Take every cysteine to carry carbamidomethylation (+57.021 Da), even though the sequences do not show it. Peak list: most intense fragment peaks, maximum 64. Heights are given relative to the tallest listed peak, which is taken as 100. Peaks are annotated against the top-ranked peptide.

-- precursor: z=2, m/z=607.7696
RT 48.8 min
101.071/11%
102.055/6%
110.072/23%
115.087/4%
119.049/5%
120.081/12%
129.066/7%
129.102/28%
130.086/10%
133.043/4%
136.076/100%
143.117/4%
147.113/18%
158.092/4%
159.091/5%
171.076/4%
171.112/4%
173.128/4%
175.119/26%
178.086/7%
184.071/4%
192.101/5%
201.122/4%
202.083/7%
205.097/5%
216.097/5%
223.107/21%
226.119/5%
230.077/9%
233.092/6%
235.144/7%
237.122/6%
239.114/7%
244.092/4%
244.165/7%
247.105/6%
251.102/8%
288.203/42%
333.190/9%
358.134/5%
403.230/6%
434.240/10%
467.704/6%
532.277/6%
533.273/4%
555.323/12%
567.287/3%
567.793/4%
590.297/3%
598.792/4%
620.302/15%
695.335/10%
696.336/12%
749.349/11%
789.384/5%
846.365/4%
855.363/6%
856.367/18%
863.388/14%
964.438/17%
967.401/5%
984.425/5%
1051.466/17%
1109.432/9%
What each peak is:
147.113	y1 +K
333.190	y2 +W
434.240	y3 +T
620.302	y5 +GE
749.349	y6 +E
863.388	y7 +N
964.438	y8 +T
1051.466	y9 +S
251.102	b2 +YS
129.102	y1-H2O
130.086	y1-NH3
846.365	y7-NH3
233.092	b2-H2O
223.107	a2
216.097	TN internal
244.092	NE internal
102.055	imm(E)
136.076	imm(Y)
159.091	imm(W)
First choice: YSTNEGETWK
Confidence: very strong
Molecular formula: C53H75N13O20
Monoisotopic mass: 1213.5251 Da
Matched intensity: 46%
Cleavages seen: 8 of 9
Source protein: Sortilin-related receptor (Sorl1, O88307)
Protein's organism: Mus musculus
Observed mass: 1213.525 Da
Probable second peptide in the scan: NDQCYEDIR (2+), giving y1 175.119, b2 230.077, y2 288.203, b3 358.134, y3 403.230, y5 695.335, y6 855.363

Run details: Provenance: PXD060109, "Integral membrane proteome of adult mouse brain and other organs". The sample material stems from Mus musculus. Proteolysis: trypsin.